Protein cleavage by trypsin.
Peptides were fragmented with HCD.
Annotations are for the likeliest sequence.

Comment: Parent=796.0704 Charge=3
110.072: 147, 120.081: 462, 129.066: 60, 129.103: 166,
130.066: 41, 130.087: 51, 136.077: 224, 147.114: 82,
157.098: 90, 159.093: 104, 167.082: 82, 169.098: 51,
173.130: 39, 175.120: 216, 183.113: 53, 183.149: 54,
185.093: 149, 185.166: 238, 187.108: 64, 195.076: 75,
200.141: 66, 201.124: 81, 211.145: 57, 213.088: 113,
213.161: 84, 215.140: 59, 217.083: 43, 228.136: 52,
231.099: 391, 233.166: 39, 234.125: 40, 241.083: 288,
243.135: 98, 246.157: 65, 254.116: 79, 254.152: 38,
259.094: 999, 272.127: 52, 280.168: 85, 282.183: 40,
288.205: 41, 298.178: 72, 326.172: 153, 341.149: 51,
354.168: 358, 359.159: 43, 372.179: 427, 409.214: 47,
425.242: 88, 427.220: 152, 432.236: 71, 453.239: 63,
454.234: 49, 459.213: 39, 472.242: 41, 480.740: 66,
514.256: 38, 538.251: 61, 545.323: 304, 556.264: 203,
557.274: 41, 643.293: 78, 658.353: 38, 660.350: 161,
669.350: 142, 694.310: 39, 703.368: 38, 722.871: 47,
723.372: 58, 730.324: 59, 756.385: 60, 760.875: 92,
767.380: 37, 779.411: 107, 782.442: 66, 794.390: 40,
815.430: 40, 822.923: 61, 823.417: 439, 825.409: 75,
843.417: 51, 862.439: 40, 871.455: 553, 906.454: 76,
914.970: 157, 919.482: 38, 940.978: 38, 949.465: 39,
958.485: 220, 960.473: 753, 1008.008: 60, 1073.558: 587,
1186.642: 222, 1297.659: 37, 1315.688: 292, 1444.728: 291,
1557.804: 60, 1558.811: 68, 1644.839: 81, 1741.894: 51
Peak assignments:
175.120,y1 +R
246.157,y2 +A
432.236,y3 +W
545.323,y4 +L
660.350,y5 +D
823.417,y6 +Y
960.473,y7 +H
480.740,y7^2+
1073.558,y8 +I
1186.642,y9 +I
1315.688,y10 +E
658.353,y10^2+
1444.728,y11 +E
722.871,y11^2+
1557.804,y12 +L
779.411,y12^2+
1644.839,y13 +S
822.923,y13^2+
1741.894,y14 +P
871.455,y14^2+
914.970,y15^2+ +S
958.485,y16^2+ +S
259.094,b2 +EE
372.179,b3 +L
906.454,y15-NH3^2+
241.083,b2-H2O
354.168,b3-H2O
453.239,b4-H2O
231.099,a2
157.098,internal-SP-CO
167.082,internal-SP-H2O
169.098,internal-VS-H2O
173.130,internal-SL-CO
183.113,internal-SL-H2O
185.093,internal-SP
185.166,internal-LV-CO
187.108,internal-VS
201.124,internal-SL
213.161,internal-LV
215.140,internal-EL-CO
243.135,internal-EL
254.116,internal-SSP-H2O
272.127,internal-SSP
280.168,internal-PSL-H2O
298.178,internal-PSL
359.159,internal-SSPS
427.220,internal-PSLE
459.213,internal-SLEE
556.264,internal-PSLEE
669.350,internal-PSLEEI
110.072,immonium H
136.077,immonium Y
159.093,immonium W
723.372,y11^2+ isotope
1558.811,y12 isotope
Peptide call: EELVSSPSLEEIIHYDLWAR (confident)
Formula: C108H164N26O35 | Precursor error: +1.7 ppm | Share of listed intensity explained: 77% | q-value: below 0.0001 | Neutral mass: 2385.189 Da